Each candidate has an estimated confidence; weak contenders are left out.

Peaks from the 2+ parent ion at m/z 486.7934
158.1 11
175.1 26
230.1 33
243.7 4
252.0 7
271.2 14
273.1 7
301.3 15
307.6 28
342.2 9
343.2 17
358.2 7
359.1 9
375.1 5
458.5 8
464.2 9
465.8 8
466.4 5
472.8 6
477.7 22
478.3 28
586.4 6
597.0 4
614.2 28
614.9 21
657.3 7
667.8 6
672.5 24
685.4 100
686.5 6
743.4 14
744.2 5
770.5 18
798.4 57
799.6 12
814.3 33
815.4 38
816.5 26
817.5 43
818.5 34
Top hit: (+229.16)-AGQQALR, 0.98
Modified residues: a TMT 6/10/11-plex tag on the N-terminus
Elemental formula: C38[13C]4H74N13[15N]O12
Theoretical neutral mass: 971.5715 Da
Error: +0.7 ppm
Share of listed intensity explained: 49%
Backbone bonds with an ion: 5 of 6
Residues the ladder does not order: none
Annotated peaks: 158.1 = y_1-NH3, 175.1 = y_1, 271.2 = y_2-NH3, 273.1 = a_1, 301.3 = b_1, 342.2 = y_3-NH3, 358.2 = b_2, 359.1 = y_3, 458.5 = a_3, 477.7 = precursor-H2O++, 586.4 = a_4, 614.2 = b_4, 657.3 = a_5, 672.5 = y_6, 685.4 = b_5, 686.5 = b_5 isotope, 798.4 = b_6, 799.6 = b_6 isotope

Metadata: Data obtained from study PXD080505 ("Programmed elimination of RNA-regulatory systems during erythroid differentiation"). The study's record names Homo sapiens and Mus musculus. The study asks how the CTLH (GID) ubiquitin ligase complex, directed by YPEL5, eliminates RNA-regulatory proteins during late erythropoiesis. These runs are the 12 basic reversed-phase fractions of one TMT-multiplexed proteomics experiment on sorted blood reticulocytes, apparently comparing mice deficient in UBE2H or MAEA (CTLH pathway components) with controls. Sample details: material: sorted blood reticulocytes; method: TMT multiplexed, SPS-MS3 with FAIMS; fraction: BPRP fraction 10. The digest was prepared with trypsin. The data were collected using CID fragmentation. Fragment m/z values are accurate only to about 0.5.